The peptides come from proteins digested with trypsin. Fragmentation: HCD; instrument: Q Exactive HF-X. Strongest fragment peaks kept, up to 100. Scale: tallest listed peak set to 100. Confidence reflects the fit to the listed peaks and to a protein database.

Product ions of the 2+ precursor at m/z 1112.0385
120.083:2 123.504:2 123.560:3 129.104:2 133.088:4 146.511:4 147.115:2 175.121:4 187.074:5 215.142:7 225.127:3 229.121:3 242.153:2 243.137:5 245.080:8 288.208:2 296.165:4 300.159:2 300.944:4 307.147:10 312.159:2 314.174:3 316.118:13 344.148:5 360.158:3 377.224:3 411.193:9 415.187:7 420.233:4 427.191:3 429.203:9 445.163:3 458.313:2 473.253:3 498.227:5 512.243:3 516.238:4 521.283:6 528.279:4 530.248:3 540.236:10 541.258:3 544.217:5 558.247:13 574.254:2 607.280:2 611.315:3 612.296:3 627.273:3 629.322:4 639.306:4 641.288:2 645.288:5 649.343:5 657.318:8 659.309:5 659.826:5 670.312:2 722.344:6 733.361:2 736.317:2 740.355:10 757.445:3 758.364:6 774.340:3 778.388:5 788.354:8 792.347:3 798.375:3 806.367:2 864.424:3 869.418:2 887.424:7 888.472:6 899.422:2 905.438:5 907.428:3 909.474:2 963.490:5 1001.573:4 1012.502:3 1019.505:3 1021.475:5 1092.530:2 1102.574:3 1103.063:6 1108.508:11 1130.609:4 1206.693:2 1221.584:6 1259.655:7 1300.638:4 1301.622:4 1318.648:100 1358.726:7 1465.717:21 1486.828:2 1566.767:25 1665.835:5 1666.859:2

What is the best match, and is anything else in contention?
EIADEVTFPLSNEEQTLC(+57.02)K
Conf.: 99%
Other candidates: none found

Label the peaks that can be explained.
147.12 y(1); 307.15 y(2); 420.23 y(3); 521.28 y(4); 649.34 y(5); 778.39 y(6); 907.43 y(7); 1021.48 y(8); 1108.51 y(9); 1221.58 y(10); 1318.65 y(11); 659.83 y(11)^2; 1465.72 y(12); 733.36 y(12)^2; 1566.77 y(13); 1665.84 y(14); 243.14 b(2); 314.17 b(3); 429.20 b(4); 558.25 b(5); 657.32 b(6); 758.36 b(7); 905.44 b(8); 129.10 y(1)-H2O; 1300.64 y(11)-H2O; 1301.62 y(11)-NH3; 225.13 b(2)-H2O; 296.17 b(3)-H2O; 411.19 b(4)-H2O; 540.24 b(5)-H2O; 639.31 b(6)-H2O; 740.36 b(7)-H2O; 887.42 b(8)-H2O; 215.14 a(2); 629.32 a(6); 187.07 internal AD; 229.12 internal EV; 245.08 internal DE; 300.16 internal IAD; 316.12 internal ADE; 344.15 internal DEV; 415.19 internal ADEV; 670.31 internal PLSNEE; 120.08 imm(F)

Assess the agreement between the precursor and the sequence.
theoretical_mz=1112.0279; error=+9.5 ppm.

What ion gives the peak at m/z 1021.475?
Assignment for m/z 1021.475: y(8), i.e. the last 8 residues (NEEQTLCK), charge 1+.

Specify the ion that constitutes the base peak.
m/z 1318.648 represents y(11), namely the last 11 residues (PLSNEEQTLCK), charge 1+.